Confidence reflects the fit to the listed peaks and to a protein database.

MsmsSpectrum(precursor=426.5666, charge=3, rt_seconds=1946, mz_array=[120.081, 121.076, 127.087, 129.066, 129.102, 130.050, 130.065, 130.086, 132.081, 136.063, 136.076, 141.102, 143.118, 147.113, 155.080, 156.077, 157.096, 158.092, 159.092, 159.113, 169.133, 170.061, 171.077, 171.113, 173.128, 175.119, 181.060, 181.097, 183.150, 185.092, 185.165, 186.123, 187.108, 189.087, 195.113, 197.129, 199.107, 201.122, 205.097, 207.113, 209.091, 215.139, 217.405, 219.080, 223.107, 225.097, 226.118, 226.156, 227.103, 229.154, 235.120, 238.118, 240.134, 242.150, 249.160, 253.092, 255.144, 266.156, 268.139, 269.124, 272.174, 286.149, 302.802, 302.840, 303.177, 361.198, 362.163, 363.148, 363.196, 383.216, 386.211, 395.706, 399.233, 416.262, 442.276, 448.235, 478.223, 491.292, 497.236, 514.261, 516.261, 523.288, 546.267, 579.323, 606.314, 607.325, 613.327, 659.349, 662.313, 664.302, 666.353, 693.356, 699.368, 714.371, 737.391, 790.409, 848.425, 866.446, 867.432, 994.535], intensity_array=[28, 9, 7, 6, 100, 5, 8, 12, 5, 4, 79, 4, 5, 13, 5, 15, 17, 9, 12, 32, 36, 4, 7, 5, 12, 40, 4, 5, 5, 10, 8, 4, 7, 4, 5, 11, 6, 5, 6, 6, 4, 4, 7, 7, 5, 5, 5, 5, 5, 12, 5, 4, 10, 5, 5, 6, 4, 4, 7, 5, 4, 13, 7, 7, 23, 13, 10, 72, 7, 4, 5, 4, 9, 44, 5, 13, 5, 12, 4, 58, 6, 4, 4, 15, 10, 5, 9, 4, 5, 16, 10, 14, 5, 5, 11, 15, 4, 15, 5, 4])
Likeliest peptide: SPVKEASYLQR
Estimated probability: 0.99
Molecular formula: C56H92N16O18 | Calculated monoisotopic mass: 1276.6776 Da | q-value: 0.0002 | Measured neutral mass: 1276.678 Da
Explained peaks:
ion	m/z
Imm-Y	136.076
a2	157.096
y1-NH3	158.092
y1	175.119
b2	185.092
y2-NH3	286.149
y2	303.177
y3-NH3	399.233
y3	416.262
b5-H2O	523.288
y4	579.323
y5	666.353
b7	699.368
y6	737.391
y7-H2O	848.425
y7	866.446
y8	994.535

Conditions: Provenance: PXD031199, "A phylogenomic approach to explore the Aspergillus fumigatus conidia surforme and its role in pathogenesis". Sample conditions: material: conidial surface peptides (trypsin shaving); medium: potato dextrose agar. The protein sample was treated with trypsin for digestion. Source instrument: Q Exactive HF.